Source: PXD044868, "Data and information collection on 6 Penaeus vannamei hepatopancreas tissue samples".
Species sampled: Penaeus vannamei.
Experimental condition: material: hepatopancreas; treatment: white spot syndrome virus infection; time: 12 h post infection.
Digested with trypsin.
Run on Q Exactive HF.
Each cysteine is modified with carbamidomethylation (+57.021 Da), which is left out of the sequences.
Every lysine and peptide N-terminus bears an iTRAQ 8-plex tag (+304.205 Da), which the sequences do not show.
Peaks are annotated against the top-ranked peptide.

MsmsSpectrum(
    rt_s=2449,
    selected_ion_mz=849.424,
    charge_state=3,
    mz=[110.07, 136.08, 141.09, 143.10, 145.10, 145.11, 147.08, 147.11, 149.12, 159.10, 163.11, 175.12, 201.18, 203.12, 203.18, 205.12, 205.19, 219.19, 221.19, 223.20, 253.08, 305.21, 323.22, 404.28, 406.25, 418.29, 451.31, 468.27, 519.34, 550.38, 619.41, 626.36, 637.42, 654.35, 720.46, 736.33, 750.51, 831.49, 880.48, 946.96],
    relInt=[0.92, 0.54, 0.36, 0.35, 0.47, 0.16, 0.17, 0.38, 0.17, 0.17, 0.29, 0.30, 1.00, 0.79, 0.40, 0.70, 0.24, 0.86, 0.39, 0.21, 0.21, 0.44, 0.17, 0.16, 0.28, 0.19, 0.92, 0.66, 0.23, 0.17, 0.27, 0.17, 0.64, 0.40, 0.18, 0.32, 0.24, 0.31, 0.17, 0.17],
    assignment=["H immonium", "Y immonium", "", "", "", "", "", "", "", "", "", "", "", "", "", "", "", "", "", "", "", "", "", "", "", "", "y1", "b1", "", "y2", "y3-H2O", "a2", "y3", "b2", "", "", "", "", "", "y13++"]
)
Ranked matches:
  YWPDDEEQYEHISVK, probability 90%
Formula: C102[13C]14H168N26[15N]2O36; Bonds covered: 5 of 14; Source protein: protein-tyrosine-phosphatase (C7M84_024703, A0A423U076)